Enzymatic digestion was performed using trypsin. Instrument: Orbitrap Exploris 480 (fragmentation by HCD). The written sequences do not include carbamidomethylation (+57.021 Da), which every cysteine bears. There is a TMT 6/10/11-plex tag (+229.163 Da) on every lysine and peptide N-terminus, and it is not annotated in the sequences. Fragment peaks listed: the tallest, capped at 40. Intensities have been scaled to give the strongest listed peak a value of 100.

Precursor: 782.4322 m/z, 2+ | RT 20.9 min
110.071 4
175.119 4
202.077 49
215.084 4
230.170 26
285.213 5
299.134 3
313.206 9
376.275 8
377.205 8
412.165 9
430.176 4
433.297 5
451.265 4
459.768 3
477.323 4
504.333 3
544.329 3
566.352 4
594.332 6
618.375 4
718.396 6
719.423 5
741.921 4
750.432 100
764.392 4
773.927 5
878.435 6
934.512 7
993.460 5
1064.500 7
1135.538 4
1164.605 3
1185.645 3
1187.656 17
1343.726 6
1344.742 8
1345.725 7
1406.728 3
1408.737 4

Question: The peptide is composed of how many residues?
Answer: Its length is 11 residues.

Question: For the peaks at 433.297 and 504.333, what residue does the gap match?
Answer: With a residue mass of 71.037, alanine (A) matches the gap of 71.036.

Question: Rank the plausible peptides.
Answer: M[Oxidation]PGVSQTNAGK (confidence 99%)

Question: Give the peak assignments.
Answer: intact tag = 230.170, y1 = 376.275, b1 = 377.205, y2 = 433.297, y3 = 504.333, b4-CH4SO = 566.352, y10(2+) = 594.332, y4 = 618.375, y5 = 719.423, parent-CH4SO(2+) = 750.432, y7 = 934.512, y10 = 1187.656

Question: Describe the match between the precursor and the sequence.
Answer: m/z (calc) = 782.4319; error = +0.4 ppm.

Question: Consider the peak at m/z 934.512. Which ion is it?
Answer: m/z 934.512 represents y7, namely the last 7 residues (SQTNAGK), charge 1+.

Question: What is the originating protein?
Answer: Hemin ABC transporter substrate-binding protein (EG352_22335, A0A4U8VUH8, Chryseobacterium indologenes), residues 247 to 257 (not unique: other genes encoding it, 5).